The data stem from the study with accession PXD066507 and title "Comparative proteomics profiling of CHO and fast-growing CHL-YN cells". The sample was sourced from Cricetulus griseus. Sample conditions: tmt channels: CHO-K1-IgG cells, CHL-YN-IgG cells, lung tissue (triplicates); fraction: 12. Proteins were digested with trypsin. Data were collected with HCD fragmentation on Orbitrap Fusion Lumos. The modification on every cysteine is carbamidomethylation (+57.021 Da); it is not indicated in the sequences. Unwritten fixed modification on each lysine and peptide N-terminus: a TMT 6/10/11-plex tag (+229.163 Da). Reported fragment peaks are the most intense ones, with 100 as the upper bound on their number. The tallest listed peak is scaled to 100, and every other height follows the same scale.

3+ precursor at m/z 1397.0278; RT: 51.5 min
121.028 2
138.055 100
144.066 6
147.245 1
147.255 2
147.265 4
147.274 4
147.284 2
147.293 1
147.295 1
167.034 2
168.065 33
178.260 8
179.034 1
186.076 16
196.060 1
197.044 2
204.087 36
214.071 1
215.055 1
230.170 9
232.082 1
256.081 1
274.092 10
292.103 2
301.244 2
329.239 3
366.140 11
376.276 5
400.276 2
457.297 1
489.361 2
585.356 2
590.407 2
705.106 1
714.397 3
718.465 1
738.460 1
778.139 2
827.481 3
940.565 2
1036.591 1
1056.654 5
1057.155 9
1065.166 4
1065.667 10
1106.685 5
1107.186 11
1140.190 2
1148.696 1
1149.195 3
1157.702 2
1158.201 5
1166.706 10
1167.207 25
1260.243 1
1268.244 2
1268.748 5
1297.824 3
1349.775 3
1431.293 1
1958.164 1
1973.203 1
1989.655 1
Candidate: VAGQELLKNQTLK, glycosylated (about 2060 Da of glycan, composition uncertain)
Certainty: probable, 90%
Other contenders: -
Neutral mass: 4188.062 Da
Peak identities:
HexNAc fragment oxonium 138.055
HexNAc fragment oxonium 144.066
HexNAc-2H2O oxonium 168.065
HexNAc-H2O oxonium 186.076
HexNAc oxonium 204.087
whole tag 230.170
NeuAc-H2O oxonium 274.092
NeuAc oxonium 292.103
a1 301.244
b1 329.239
HexHexNAc oxonium 366.140
y1 376.276
b2 400.276
b3 457.297
y2 489.361
b4 585.356
y3 590.407
b5 714.397
y4 718.465
Y1+++ 778.139
b6 827.481
b7 940.565
Y0++ 1065.166
Y0++ 13C 1065.667
Y1++ 1166.706
Y1++ 13C 1167.207
Y2++ 1268.244
Y2++ 13C 1268.748
b8 1297.824